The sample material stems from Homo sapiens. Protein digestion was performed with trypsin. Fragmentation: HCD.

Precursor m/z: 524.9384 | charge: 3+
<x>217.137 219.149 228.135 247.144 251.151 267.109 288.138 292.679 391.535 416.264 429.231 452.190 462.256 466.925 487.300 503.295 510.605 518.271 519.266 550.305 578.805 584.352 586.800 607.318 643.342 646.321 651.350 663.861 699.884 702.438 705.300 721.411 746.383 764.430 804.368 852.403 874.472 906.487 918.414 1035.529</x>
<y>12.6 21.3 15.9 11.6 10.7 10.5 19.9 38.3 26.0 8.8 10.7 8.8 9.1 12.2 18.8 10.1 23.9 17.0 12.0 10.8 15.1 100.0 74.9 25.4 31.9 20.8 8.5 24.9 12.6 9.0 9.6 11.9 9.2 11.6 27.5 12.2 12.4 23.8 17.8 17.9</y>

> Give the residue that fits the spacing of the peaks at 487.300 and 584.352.
gap=97.052; residue=proline (P); residue mass=97.053

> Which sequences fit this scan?
[Carbamyl]-MLLHEGQHPAQLR
Estimated confidence: fairly high

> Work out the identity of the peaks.
y3 (416.264); y4 (487.300); y5 (584.352); y5^2+ (292.679); y6 (721.411); y8 (906.487); y9 (1035.529); y9^2+ (518.271); y10^2+ (586.800); y10^3+ (391.535); y11^2+ (643.342); y11^3+ (429.231); y12^2+ (699.884); y12^3+ (466.925); b2 (288.138); b7 (852.403); precursor-NH3^3+ (519.266); internal LH (251.151); internal HE (267.109); internal HEGQ (452.190)